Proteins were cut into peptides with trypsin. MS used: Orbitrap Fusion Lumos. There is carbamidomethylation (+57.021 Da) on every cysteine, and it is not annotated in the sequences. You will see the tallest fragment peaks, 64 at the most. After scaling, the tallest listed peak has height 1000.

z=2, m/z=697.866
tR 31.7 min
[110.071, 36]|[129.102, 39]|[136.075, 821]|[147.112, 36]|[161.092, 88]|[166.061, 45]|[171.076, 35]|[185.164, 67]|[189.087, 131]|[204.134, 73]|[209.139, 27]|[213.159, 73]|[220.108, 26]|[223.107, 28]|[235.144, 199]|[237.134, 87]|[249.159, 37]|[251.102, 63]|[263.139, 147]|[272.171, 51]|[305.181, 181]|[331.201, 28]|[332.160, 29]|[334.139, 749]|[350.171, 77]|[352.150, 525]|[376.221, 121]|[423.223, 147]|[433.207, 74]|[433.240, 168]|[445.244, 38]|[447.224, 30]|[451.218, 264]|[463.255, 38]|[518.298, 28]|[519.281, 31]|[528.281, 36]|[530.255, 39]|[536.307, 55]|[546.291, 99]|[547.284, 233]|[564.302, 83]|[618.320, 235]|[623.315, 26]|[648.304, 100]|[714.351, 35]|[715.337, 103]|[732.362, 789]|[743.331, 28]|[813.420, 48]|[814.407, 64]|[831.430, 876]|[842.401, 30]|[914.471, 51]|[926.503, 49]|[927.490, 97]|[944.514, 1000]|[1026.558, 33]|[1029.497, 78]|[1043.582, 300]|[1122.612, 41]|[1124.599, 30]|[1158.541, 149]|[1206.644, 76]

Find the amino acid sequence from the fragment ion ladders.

For the precursor at m/z 697.866 in charge state 2+, the neutral mass is 1393.717 Da.

Series: y; read from: C-terminus; start: water plus a proton (19.018):
y1 147.112: +128.094 = K
y2 204.134: +57.022 = G
y3 305.181: +101.047 = T
y4 376.221: +71.040 = A
y5 433.240: +57.019 = G
y6 547.284: +114.044 = N
y7 618.320: +71.036 = A
y8 732.362: +114.042 = N
y9 831.430: +99.068 = V
y10 944.514: +113.084 = L/I
y11 1043.582: +99.068 = V
y12 1206.644: +163.062 = Y
MH+ minus the last y ion: 188.08 = a gap that may be G + M, or S + T (this step gives no order)

The b-ion series, read from the N-terminus, with a start of 1.007 (one proton):
b2 189.087: +188.080 = a gap that may be G + M, or S + T (this step gives no order)
b3 352.150: +163.063 = Y
b4 451.218: +99.068 = V
b5 564.302: +113.084 = L/I

Combined: <gap 188.080>YVLVNANGATGK. These steps give only the mass of each gap. I and L are not distinguished.

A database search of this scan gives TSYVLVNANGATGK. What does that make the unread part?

TS weighs 188.080, for the gap of 188.080.
The whole peptide comes to 1393.720 Da, against 1393.717 measured.

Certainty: 0.99
Assigned peaks: y1-H2O at 129.10, immonium Y at 136.08, y1 at 147.11, a2 at 161.09, b2-H2O at 171.08, int VL-CO at 185.16, b2 at 189.09, y2 at 204.13, int VL at 213.16, int SY-CO at 223.11, int YV-CO at 235.14, int SY at 251.10, int YV at 263.14, y3 at 305.18, int SYV-H2O at 332.16, b3-H2O at 334.14, int SYV at 350.17, b3 at 352.15, y4 at 376.22, a4 at 423.22, b4-H2O at 433.21, y5 at 433.24, b4 at 451.22, int SYVL at 463.26, y6-NH3 at 530.26, a5 at 536.31, b5-H2O at 546.29, y6 at 547.28, b5 at 564.30, y7 at 618.32, y8-H2O at 714.35, y8-NH3 at 715.34, y8 at 732.36, y9-H2O at 813.42, y9-NH3 at 814.41, y9 at 831.43, y10-H2O at 926.50, y10-NH3 at 927.49, y10 at 944.51, y11-NH3 at 1026.56, y11 at 1043.58, y12 at 1206.64